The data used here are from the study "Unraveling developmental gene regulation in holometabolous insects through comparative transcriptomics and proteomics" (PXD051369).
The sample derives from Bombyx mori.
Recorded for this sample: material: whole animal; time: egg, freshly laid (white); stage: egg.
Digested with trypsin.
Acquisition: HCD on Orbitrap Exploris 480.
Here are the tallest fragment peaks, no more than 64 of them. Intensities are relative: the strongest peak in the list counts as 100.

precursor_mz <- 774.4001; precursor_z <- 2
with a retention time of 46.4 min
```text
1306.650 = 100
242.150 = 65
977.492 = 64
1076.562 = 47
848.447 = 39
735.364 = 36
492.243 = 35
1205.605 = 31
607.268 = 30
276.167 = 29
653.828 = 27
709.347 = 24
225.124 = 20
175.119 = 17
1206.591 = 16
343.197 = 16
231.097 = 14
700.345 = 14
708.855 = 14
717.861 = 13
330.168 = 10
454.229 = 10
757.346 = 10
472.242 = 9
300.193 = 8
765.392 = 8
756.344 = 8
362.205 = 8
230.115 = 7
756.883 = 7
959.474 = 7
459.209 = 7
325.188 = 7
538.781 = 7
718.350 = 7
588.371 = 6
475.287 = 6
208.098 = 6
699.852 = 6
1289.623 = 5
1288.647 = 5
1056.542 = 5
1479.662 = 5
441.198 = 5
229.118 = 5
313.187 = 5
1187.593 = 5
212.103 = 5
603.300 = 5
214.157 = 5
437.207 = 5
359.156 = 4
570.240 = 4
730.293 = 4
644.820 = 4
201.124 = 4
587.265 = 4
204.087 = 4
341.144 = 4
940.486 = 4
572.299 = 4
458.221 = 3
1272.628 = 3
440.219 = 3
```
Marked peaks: y1 175.12, y2 276.17, y4 492.24, y5 607.27, y6 735.36, y7 848.45, y8 977.49, y9 1076.56, y9^2 538.78, y10 1205.61, y10^2 603.30, y11 1306.65, y11^2 653.83, y12^2 717.86, b2 242.15, b3 343.20, b4 472.24, b6 700.35, b9 1056.54, b10^2 572.30, b11 1272.63, y8-H2O 959.47, y10-H2O 1187.59, y11-H2O 1288.65, y11-NH3 1289.62, y11-H2O^2 644.82, y12-H2O^2 708.86, y12-NH3^2 709.35, b2-NH3 225.12, b3-H2O 325.19, b4-H2O 454.23, a2 214.16, p-H2O^2 765.39, int. EV-CO 201.12, int. QT-H2O 212.10, int. EV 229.12, int. QT 230.12, int. TE 231.10, int. TEV 330.17, int. QTE-H2O 341.14, int. QTE 359.16, int. TEVE 459.21
Likeliest peptide: IQTEVELKDSETR
Est. probability: 0.99
Lower-ranked matches: nothing close
Modifications: none
Chemical formula: C64H110N18O26
Calculated mass: 1546.7839 Da
Mass error: +1.2 ppm
Intensity explained: 85%
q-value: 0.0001